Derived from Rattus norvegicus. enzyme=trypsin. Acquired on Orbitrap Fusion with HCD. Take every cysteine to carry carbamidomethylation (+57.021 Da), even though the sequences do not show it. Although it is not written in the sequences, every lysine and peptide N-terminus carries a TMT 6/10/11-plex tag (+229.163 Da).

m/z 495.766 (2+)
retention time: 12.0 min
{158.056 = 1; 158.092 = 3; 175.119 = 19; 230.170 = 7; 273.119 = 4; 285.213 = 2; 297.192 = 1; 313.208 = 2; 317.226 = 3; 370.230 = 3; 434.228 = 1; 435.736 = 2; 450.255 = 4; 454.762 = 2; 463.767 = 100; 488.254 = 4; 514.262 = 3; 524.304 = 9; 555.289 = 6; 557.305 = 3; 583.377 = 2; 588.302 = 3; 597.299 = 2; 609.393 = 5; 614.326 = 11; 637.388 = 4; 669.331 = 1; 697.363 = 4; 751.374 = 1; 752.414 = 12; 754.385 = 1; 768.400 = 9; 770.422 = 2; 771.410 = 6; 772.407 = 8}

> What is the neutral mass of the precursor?
M = (m/z − 1.00728) × 2 = 989.517 Da.

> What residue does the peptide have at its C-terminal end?
R (arginine).

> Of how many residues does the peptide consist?
It contains 7 residues.

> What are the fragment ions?
158.092  y1-NH3
175.119  y1
230.170  cleaved tag
273.119  y2-NH3
370.230  b2-CH4SO
434.228  b2
463.767  p-CH4SO(2+)
524.304  b4-CH4SO
557.305  y5
588.302  b4
597.299  y6-NH3
614.326  y6
637.388  b5-CH4SO
752.414  b6-CH4SO

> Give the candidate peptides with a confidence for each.
* M[Oxidation]GPGIDR: confident

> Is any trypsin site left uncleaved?
No site was missed.

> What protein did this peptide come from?
Heterogeneous nuclear ribonucleoprotein M (Hnrnpm, Q62826), residues 364 to 370; number of other genes with the same peptide: 1.